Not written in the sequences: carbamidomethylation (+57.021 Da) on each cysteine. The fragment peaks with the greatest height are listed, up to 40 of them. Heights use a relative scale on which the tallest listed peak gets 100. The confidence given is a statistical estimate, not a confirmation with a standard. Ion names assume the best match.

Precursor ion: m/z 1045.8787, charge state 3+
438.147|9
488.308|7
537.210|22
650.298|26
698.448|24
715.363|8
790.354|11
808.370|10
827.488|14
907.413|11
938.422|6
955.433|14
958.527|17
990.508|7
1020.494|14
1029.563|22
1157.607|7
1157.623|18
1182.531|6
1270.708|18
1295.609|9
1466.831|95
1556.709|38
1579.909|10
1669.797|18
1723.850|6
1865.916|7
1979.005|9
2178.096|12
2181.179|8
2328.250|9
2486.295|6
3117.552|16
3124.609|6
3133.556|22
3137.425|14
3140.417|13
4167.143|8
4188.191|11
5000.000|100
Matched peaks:
y13+: 1466.83
b14+: 1556.71
b5+: 650.30
y6+: 698.45
y9+: 1029.56
b4+: 537.21
y11+: 1270.71
b15+: 1669.80
y10+: 1157.62
y8+: 958.53
b8+: 955.43
y7+: 827.49
b20+: 2178.10
b7-H2O+: 790.35
y14+: 1579.91
b7+: 808.37
b12-H2O+: 1295.61
b3+: 438.15
b18+: 1979.01
y21+: 2328.25
y20+: 2181.18
b17+: 1865.92
y4+: 488.31
b11-H2O+: 1182.53
b8-NH3+: 938.42
y23+: 2486.30
Plausible peptides: {"CNYVISAFGSTLNELPVIQAMEPILLDK": "99%"}
PTMs: only the fixed ones
Error: +3.5 ppm
Share of listed intensity explained: 65%
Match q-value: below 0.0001
Precursor neutral mass: 3134.614 Da
Residues the ladder does not order: C1-Y3, S6-A7, G9-E14, P16-V17, P23-I24, L25-K28

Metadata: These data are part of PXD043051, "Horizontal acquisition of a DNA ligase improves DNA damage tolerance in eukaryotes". The sample was taken from Adineta vaga. Protease used: trypsin. Recorded on timsTOF Pro.